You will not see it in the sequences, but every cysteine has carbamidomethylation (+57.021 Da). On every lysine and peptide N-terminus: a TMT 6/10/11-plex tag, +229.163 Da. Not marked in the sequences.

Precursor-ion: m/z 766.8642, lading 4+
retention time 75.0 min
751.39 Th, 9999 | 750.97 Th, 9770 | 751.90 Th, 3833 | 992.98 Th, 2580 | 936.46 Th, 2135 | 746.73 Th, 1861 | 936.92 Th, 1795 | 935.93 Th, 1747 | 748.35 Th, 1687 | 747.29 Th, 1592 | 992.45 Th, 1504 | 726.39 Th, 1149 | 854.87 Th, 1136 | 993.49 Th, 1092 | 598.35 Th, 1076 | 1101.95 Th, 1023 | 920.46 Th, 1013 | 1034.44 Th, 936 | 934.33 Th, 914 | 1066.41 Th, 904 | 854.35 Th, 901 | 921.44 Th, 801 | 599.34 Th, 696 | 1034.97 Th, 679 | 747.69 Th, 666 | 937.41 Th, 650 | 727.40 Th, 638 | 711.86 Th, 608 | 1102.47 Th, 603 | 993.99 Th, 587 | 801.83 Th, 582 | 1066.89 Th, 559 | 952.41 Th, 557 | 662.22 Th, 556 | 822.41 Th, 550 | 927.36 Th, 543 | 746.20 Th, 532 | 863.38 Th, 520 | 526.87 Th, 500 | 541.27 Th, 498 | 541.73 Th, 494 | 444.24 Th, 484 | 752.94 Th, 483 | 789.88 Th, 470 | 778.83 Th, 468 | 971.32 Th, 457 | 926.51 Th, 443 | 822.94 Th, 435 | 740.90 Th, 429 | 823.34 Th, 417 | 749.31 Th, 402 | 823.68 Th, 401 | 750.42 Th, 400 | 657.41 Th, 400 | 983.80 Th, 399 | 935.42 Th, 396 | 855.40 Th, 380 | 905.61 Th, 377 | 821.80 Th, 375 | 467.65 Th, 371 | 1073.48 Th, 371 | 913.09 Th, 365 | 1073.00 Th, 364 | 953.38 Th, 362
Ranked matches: {"VDSGCWM[Oxidation]LYERPNYQGHQYFLR": 0.99}
Mods: oxidation on M7; Molecular formula: C135[13C]4H199N36[15N]O38S2; Theoretical neutral mass: 3063.4323 Da; Error: -1.5 ppm; Backbone bonds with an ion: 12 of 21; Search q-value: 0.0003; Observed mass: 3063.428 Da; Residues the ladder does not order: V1-D2, S3-C5, P12-Q15, Y19-R22
Annotated peaks: y4 = 598.35; y5 = 726.39; y6 = 863.38; y7 = 920.46; y11++ = 711.86; y12++ = 789.88; y13++ = 854.87; y14++ = 935.93; y15++ = 992.98; y16++ = 1066.41; b2 = 444.24; b5 = 748.35; b6 = 934.33; b15++ = 1073.00; b16++ = 1101.95; y5 isotope = 727.40; b5 isotope = 749.31; b6 isotope = 935.42

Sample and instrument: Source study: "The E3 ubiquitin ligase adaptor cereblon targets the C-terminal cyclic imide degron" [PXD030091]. Organisms in this study: Homo sapiens and Bos taurus. The study maps C-terminal cyclic imide post-translational modifications in proteins and tests whether the E3 ligase adaptor cereblon recognises them as degrons. Proteomes of tissues (red blood cells, bovine lens) and human cell lines were profiled by TMT-labelled quantitative proteomics to see how cereblon regulates these modifications globally. Conditions of this sample: material: eye lens; extract: tryptic peptides, high-pH reversed-phase fraction; fraction: 4. Proteins were digested with trypsin. Instrument = Orbitrap Fusion Lumos; fragmentation = CID. Fragments were measured at unit resolution, so match them within 0.5 m/z.